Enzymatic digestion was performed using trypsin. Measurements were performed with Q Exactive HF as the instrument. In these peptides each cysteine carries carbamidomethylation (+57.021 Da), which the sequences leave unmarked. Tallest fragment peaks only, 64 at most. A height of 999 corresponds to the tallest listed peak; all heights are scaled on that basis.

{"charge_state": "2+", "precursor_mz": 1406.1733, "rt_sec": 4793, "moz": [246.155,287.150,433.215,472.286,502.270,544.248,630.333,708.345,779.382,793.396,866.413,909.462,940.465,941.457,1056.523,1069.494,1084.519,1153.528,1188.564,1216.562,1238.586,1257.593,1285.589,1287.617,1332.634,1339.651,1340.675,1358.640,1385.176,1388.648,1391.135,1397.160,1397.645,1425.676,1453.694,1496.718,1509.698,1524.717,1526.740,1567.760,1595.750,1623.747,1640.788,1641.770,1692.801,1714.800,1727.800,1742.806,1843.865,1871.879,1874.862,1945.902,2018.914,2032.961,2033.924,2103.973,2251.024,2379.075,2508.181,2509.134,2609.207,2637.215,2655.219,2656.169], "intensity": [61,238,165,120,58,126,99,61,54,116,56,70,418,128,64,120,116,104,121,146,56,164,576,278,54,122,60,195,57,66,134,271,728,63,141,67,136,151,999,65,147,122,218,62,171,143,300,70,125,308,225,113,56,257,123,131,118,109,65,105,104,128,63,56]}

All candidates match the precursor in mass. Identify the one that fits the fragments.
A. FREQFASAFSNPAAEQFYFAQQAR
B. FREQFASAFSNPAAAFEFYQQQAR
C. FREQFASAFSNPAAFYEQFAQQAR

B
Matched ions (b and y): 24 for A, 33 for B and 24 for C.

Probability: 0.99
Identified fragments:
246.155,y2
287.150,b2-NH3
433.215,b3
502.270,y4
544.248,b4-NH3
630.333,y5
708.345,b5
779.382,b6
793.396,y6
866.413,b7
940.465,y7
1056.523,a9
1069.494,y8
1084.519,b9
1153.528,b10-H2O
1216.562,y9
1257.593,a11
1285.589,b11
1287.617,y10
1332.634,y23²⁺
1358.640,y11
1397.160,parent-H2O²⁺
1397.645,parent-NH3²⁺
1453.694,b13
1496.718,a14
1509.698,y13-NH3
1524.717,b14
1526.740,y13
1567.760,a15
1595.750,b15
1623.747,y14-NH3
1640.788,y14
1727.800,y15
1742.806,b16
1843.865,a17
1871.879,b17
1874.862,y16
1945.902,y17
2018.914,b18
2032.961,y18
2103.973,y19
2251.024,y20
2379.075,y21
2508.181,y22
2609.207,a23
2637.215,b23